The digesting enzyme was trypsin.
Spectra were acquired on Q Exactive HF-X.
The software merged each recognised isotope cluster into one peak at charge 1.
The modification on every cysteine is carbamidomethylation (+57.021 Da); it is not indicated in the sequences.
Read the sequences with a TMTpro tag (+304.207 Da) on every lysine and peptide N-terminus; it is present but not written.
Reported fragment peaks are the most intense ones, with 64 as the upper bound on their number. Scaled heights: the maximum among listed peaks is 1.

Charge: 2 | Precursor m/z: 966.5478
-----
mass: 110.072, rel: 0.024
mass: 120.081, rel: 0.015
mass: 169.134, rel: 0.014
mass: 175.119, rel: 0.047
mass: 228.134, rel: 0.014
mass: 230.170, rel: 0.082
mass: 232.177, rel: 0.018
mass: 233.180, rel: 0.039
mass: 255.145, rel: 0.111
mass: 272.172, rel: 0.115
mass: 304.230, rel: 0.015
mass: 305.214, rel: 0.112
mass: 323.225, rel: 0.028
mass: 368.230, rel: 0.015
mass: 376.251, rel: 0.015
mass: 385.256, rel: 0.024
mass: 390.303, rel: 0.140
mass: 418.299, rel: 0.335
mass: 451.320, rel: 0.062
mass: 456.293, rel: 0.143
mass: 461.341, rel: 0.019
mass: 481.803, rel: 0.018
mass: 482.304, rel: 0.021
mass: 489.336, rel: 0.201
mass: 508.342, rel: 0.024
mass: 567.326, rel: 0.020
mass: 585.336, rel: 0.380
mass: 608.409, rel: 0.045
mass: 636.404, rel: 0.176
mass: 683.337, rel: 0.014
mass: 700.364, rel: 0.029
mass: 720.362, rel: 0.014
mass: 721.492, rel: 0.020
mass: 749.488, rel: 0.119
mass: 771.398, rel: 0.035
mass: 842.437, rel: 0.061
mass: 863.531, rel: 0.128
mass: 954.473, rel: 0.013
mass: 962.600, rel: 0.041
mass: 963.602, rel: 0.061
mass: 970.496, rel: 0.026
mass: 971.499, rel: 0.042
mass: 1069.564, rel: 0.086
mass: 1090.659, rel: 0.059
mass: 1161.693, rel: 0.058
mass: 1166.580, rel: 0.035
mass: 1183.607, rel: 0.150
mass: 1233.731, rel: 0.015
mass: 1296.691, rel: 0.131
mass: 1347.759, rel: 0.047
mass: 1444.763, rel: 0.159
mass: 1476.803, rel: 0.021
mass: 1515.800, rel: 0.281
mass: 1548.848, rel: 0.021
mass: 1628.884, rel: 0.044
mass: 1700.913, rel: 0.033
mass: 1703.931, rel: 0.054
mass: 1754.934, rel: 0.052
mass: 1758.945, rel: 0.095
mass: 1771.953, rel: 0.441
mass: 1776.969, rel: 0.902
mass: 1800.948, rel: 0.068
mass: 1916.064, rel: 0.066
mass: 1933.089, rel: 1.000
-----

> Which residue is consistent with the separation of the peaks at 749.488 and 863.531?
Gap 114.043: asparagine (N), residue mass 114.043.

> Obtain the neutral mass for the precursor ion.
(m/z − 1.00728) × 2 = 1931.081 Da.

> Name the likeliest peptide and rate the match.
1. LAFLNVQAADEALPR, probability 99%

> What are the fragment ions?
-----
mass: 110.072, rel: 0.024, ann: ?
mass: 120.081, rel: 0.015, ann: imm F
mass: 169.134, rel: 0.014, ann: ?
mass: 175.119, rel: 0.047, ann: y(1)
mass: 228.134, rel: 0.014, ann: int(LN)
mass: 230.170, rel: 0.082, ann: ?
mass: 232.177, rel: 0.018, ann: ?
mass: 233.180, rel: 0.039, ann: ?
mass: 255.145, rel: 0.111, ann: y(2)-NH3
mass: 272.172, rel: 0.115, ann: y(2)
mass: 304.230, rel: 0.015, ann: ?
mass: 305.214, rel: 0.112, ann: tag ion
mass: 323.225, rel: 0.028, ann: ?
mass: 368.230, rel: 0.015, ann: y(3)-NH3
mass: 376.251, rel: 0.015, ann: ?
mass: 385.256, rel: 0.024, ann: y(3)
mass: 390.303, rel: 0.140, ann: a(1)
mass: 418.299, rel: 0.335, ann: b(1)
mass: 451.320, rel: 0.062, ann: ?
mass: 456.293, rel: 0.143, ann: y(4)
mass: 461.341, rel: 0.019, ann: a(2)
mass: 481.803, rel: 0.018, ann: ?
mass: 482.304, rel: 0.021, ann: ?
mass: 489.336, rel: 0.201, ann: b(2)
mass: 508.342, rel: 0.024, ann: ?
mass: 567.326, rel: 0.020, ann: y(5)-H2O
mass: 585.336, rel: 0.380, ann: y(5)
mass: 608.409, rel: 0.045, ann: a(3)
mass: 636.404, rel: 0.176, ann: b(3)
mass: 683.337, rel: 0.014, ann: y(6)-NH3
mass: 700.364, rel: 0.029, ann: y(6)
mass: 720.362, rel: 0.014, ann: ?
mass: 721.492, rel: 0.020, ann: a(4)
mass: 749.488, rel: 0.119, ann: b(4)
mass: 771.398, rel: 0.035, ann: y(7)
mass: 842.437, rel: 0.061, ann: y(8)
mass: 863.531, rel: 0.128, ann: b(5)
mass: 954.473, rel: 0.013, ann: ?
mass: 962.600, rel: 0.041, ann: b(6)
mass: 963.602, rel: 0.061, ann: ?
mass: 970.496, rel: 0.026, ann: y(9)
mass: 971.499, rel: 0.042, ann: ?
mass: 1069.564, rel: 0.086, ann: y(10)
mass: 1090.659, rel: 0.059, ann: b(7)
mass: 1161.693, rel: 0.058, ann: b(8)
mass: 1166.580, rel: 0.035, ann: y(11)-NH3
mass: 1183.607, rel: 0.150, ann: y(11)
mass: 1233.731, rel: 0.015, ann: ?
mass: 1296.691, rel: 0.131, ann: y(12)
mass: 1347.759, rel: 0.047, ann: b(10)
mass: 1444.763, rel: 0.159, ann: ?
mass: 1476.803, rel: 0.021, ann: b(11)
mass: 1515.800, rel: 0.281, ann: ?
mass: 1548.848, rel: 0.021, ann: ?
mass: 1628.884, rel: 0.044, ann: ?
mass: 1700.913, rel: 0.033, ann: ?
mass: 1703.931, rel: 0.054, ann: ?
mass: 1754.934, rel: 0.052, ann: ?
mass: 1758.945, rel: 0.095, ann: ?
mass: 1771.953, rel: 0.441, ann: ?
mass: 1776.969, rel: 0.902, ann: ?
mass: 1800.948, rel: 0.068, ann: ?
mass: 1916.064, rel: 0.066, ann: ?
mass: 1933.089, rel: 1.000, ann: ?
-----

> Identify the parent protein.
Glycerol-3-phosphate dehydrogenase (GPD2, A0A9F5IIL3), residues 558 to 572.

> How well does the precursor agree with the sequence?
The calculated m/z equals 966.5473; accordingly, the error equals +0.5 ppm.

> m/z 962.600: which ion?
m/z 962.600 is labelled b(6), which refers to the first 6 residues (LAFLNV), charge 1+.